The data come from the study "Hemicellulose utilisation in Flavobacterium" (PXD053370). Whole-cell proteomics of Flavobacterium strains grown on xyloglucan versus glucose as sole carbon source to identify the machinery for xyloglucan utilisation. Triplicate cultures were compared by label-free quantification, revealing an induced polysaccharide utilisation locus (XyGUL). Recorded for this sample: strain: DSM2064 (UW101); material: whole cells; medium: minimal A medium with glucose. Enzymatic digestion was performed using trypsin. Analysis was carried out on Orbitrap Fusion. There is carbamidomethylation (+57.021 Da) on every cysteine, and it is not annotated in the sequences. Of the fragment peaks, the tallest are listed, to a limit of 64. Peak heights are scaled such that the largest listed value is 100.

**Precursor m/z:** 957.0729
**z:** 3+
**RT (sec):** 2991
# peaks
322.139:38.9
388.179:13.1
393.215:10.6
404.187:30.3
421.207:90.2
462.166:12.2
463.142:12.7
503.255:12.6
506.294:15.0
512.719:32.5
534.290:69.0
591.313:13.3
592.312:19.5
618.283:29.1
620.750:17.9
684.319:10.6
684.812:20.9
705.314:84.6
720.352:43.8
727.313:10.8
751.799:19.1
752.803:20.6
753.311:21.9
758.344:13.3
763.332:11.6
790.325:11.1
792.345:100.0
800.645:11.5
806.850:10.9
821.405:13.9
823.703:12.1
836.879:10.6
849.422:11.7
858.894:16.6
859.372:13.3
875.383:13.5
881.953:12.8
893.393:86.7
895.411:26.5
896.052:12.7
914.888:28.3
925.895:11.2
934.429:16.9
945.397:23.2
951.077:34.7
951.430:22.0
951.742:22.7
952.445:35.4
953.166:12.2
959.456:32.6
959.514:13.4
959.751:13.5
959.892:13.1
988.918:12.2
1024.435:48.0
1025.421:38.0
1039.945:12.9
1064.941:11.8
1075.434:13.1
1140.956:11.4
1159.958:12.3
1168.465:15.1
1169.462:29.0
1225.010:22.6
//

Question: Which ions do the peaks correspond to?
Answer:
b3: 322.139
y3: 404.187
b4: 421.207
y4: 503.255
a5: 506.294
y9 2+: 512.719
b5: 534.290
b6: 591.313
y5: 618.283
y11 2+: 620.750
y6: 705.314
b7: 720.352
y13 2+: 751.799
y7: 792.345
b8: 821.405
y8-H2O: 875.383
y8: 893.393
b9-H2O: 934.429
parent-H2O 3+: 951.077
b9: 952.445
y9: 1024.435
y19 2+: 1075.434
y21-NH3 2+: 1159.958
y21 2+: 1168.465
y22 2+: 1225.010

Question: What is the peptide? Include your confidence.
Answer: SYAVIGETMSDNVFDSEMTSSDVDNR
Conf.: confident
Other contenders: none